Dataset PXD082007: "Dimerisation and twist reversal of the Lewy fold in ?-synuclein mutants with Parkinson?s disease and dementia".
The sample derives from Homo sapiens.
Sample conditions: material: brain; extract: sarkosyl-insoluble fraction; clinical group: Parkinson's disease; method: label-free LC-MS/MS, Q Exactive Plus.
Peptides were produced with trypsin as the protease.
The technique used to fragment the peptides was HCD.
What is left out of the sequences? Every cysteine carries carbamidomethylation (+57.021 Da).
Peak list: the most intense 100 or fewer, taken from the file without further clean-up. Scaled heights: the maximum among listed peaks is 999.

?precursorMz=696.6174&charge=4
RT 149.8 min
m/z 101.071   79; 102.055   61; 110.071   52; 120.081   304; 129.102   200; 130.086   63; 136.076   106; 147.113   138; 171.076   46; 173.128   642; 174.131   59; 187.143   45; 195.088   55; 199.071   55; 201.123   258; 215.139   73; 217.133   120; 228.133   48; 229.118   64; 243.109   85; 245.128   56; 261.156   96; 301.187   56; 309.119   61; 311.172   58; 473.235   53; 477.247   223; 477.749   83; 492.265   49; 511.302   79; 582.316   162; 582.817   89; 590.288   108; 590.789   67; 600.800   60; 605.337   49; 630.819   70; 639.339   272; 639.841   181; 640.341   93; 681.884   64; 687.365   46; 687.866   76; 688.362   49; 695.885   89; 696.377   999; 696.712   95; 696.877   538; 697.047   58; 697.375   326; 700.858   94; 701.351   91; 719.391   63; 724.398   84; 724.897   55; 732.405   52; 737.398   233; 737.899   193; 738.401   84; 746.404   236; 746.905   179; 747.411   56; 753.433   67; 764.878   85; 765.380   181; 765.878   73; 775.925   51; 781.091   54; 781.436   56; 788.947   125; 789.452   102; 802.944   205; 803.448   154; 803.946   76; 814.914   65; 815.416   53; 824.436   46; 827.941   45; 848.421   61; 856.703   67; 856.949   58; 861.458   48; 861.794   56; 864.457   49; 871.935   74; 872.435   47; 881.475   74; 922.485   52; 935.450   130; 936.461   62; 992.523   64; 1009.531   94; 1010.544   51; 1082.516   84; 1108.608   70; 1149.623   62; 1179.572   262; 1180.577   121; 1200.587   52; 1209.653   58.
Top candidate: RAAAPDRTNPLNITLPFSFIDYYK (probable, 90%)
Calculated mass: 2782.4442 Da
Mass error: -1.3 ppm
Bonds covered: 10 of 23
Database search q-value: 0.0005
Source protein: Heat shock 70 kDa protein 12A (HSPA12A, O43301)
Organism: Homo sapiens
Observed mass: 2782.440 Da
Stretches of unproven order: R1-N9, P10-L11, I13-T14, F19-D21
Annotation: 120.08: F immonium; 129.10: y1-H2O; 130.09: y1-NH3; 136.08: Y immonium; 147.11: y1; 311.17: AAAP internal; 473.24: y3; 477.25: b9^2; 477.75: b9^2 M+1; 582.32: b11^2; 582.82: b11^2 M+1; 590.29: y9^2; 590.79: y9^2 M+1; 630.82: b12-NH3^2; 639.34: b12^2; 639.84: b12^2 M+1; 640.34: b12^2 M+2; 687.37: b13-NH3^2; 687.87: b13-NH3^2 M+1; 688.36: b13-NH3^2 M+2; 737.40: b14-H2O^2; 737.90: b14-H2O^2 M+1; 738.40: b14-H2O^2 M+2; 746.40: b14^2; 746.91: b14^2 M+1; 747.41: b14^2 M+2; 802.94: b15^2; 803.45: b15^2 M+1; 803.95: b15^2 M+2; 848.42: y6; 935.45: y7; 936.46: y7 M+1; 1082.52: y8; 1179.57: y9; 1180.58: y9 M+1